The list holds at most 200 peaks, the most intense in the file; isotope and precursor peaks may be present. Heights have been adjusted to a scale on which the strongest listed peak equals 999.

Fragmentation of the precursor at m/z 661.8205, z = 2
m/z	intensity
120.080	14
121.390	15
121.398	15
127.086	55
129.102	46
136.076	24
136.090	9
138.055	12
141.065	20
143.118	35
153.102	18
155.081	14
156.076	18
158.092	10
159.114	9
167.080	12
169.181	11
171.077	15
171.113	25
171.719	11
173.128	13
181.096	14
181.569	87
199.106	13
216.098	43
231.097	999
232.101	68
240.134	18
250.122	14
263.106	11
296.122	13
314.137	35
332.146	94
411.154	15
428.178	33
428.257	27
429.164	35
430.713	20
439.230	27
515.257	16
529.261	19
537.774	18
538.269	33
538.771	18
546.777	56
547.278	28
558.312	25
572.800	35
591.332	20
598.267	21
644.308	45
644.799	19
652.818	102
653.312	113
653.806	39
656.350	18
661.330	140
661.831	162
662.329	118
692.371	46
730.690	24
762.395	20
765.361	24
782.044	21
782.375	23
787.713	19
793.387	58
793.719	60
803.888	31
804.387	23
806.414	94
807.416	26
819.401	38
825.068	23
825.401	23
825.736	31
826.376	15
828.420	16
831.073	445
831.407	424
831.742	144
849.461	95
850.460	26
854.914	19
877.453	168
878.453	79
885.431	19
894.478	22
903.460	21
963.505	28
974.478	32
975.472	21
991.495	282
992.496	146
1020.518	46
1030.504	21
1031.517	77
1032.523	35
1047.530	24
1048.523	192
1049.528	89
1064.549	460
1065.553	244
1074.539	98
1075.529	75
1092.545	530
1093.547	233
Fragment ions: 231.097 y2 +PD; 332.146 y3 +T; 171.113 b2 +GL; 428.257 b4 +TR; 692.371 b6 +YT; 806.414 b7 +N; 877.453 b8 +A; 439.230 b8++; 991.495 b9 +N; 1092.545 b10 +T; 546.777 b10++; 314.137 y3-H2O; 428.178 y4-H2O; 429.164 y4-NH3; 153.102 b2-H2O; 430.713 b8-NH3++; 974.478 b9-NH3; 1074.539 b10-H2O; 537.774 b10-H2O++; 143.118 a2; 849.461 a8; 963.505 a9; 1064.549 a10; 652.818 p-H2O++; 653.312 p-NH3++; 181.096 internal TP-H2O; 199.106 internal TP; 216.098 internal TN; 136.076 imm Y; 232.101 y2 isotope; 547.278 b10++ isotope; 807.416 b7 isotope; 850.460 a8 isotope; 878.453 b8 isotope; 992.496 b9 isotope; 1065.553 a10 isotope; 1093.547 b10 isotope
Candidate: GLTRYTNANTPD
Confidence: very high, 99%
Modified residues: none
Precursor error: +0.2 ppm
Intensity explained: 57%
Bonds covered: 7 of 11
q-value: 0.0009
Protein's organism: Bos taurus
Order not fixed by the main ion series: G1-L2, T3-R4, Y5-T6, P11-D12

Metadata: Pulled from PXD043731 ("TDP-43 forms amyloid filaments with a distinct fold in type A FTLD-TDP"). Source organism: Homo sapiens. Proteins were proteolysed with chymotrypsin. Spectra from Orbitrap Eclipse, fragmentation method HCD.